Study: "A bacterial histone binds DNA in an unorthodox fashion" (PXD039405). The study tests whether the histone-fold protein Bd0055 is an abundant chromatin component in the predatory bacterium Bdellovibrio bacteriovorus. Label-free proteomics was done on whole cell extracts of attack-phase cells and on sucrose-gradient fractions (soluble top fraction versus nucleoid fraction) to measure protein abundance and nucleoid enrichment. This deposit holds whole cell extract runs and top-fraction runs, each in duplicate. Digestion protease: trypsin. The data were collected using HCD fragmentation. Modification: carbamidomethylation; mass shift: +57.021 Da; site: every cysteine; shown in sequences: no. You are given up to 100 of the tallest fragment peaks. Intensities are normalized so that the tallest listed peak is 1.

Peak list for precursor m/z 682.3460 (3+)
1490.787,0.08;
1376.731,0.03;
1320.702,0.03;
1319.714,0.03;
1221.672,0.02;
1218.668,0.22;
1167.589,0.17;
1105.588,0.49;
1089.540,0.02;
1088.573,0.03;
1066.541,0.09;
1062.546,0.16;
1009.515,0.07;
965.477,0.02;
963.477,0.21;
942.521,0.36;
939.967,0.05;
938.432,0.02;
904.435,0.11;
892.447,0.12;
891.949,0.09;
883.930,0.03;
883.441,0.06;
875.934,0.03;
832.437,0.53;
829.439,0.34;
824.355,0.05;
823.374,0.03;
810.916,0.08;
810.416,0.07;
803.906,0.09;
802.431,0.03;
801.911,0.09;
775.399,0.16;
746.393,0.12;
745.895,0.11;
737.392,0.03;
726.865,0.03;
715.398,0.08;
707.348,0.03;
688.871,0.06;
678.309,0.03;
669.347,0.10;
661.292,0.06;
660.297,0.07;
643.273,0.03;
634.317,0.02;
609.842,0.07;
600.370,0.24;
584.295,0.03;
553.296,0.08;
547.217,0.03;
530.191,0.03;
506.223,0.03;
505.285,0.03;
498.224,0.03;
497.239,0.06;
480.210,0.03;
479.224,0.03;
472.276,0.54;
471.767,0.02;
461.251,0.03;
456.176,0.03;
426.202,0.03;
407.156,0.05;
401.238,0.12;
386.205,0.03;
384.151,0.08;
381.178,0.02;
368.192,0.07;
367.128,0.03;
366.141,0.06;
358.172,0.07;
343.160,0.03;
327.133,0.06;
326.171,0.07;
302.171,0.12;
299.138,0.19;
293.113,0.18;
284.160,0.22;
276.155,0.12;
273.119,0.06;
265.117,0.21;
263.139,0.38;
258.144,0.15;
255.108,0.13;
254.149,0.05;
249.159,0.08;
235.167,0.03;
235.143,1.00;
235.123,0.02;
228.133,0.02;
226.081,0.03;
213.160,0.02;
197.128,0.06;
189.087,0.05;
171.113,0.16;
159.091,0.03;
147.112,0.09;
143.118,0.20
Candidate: VYYENGTLYINDKPVEK
Match confidence: almost certain
Modifications: none
Calculated mass: 2044.0153 Da
Precursor mass error: +0.4 ppm
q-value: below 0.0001
Source protein: Signal peptidase I (B9G79_14255, A0A1Z3NB23)
Protein positions: 114-130
Protein's organism: Bdellovibrio bacteriovorus
Residues whose order the peaks leave open: V1-Y2, P14-V15
Fragment assignments:
mz,ion
235.143,a2
472.276,y4
1105.588,y9
263.139,b2
942.521,y8
829.439,y7
600.370,y5
1218.668,y10
265.117,internal-YE-CO
299.138,internal-YY-CO
293.113,internal-YE
258.144,y2-H2O
255.108,internal-NGT-H2O
746.393,y13^2+ iso1
276.155,y2
892.447,y15^2+ iso1
745.895,y13^2+
147.112,y1
891.949,y15^2+
715.398,y6
1490.787,y13
810.916,y14^2+ iso1
553.296,y9^2+
358.172,internal-NDK
609.842,y10^2+
326.171,internal-PVE
810.416,y14^2+
273.119,internal-NGT
327.133,internal-YY
197.128,internal-PV
688.871,y12^2+
883.441,y15-NH3^2+
407.156,internal-YEN
1376.731,y12
506.223,internal-YIND
456.176,internal-YYE
386.205,internal-NGTL
343.160,internal-IND
426.202,b3
1319.714,y11
471.767,y8^2+
228.133,internal-IN